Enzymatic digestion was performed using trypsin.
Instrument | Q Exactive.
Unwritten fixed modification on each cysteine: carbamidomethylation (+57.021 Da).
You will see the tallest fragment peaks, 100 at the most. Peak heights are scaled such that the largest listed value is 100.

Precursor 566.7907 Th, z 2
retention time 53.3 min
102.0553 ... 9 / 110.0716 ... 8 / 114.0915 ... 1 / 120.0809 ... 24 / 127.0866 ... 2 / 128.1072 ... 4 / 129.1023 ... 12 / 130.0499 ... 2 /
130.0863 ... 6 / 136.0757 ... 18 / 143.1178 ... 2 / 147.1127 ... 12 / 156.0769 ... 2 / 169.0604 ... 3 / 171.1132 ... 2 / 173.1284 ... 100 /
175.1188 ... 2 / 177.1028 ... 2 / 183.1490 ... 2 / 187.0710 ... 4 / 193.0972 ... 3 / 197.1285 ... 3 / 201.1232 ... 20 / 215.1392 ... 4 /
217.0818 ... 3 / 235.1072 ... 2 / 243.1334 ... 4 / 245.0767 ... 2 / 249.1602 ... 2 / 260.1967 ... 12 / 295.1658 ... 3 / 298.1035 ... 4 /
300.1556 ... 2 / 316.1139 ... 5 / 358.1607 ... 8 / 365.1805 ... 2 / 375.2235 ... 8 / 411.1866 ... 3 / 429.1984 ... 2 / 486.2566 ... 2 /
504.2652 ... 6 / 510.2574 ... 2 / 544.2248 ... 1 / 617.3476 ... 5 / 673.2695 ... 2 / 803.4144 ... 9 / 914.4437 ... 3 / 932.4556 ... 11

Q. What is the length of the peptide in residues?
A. Residues: 10.

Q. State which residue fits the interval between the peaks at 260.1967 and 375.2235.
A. The separation is 115.0268, consistent with aspartate (D) at residue mass 115.0269.

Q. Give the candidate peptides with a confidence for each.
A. SLEGELEDLK (prob. 99%)

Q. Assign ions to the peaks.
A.
- 147.1127: y1 +K
- 260.1967: y2 +L
- 375.2235: y3 +D
- 504.2652: y4 +E
- 617.3476: y5 +L
- 803.4144: y7 +GE
- 932.4556: y8 +E
- 201.1232: b2 +SL
- 129.1023: y1-H2O
- 130.0863: y1-NH3
- 486.2566: y4-H2O
- 914.4437: y8-H2O
- 173.1284: a2
- 169.0604: internal EG-H2O
- 187.0710: internal EG
- 215.1392: internal LE-CO
- 217.0818: internal ED-CO
- 243.1334: internal LE
- 245.0767: internal ED
- 298.1035: internal EGE-H2O
- 300.1556: internal LEG
- 316.1139: internal EGE
- 358.1607: internal LED
- 429.1984: internal LEGE
- 102.0553: imm. E

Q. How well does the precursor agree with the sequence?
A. The deviation from the calculated m/z of 566.7902 is +0.8 ppm.

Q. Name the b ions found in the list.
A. b2.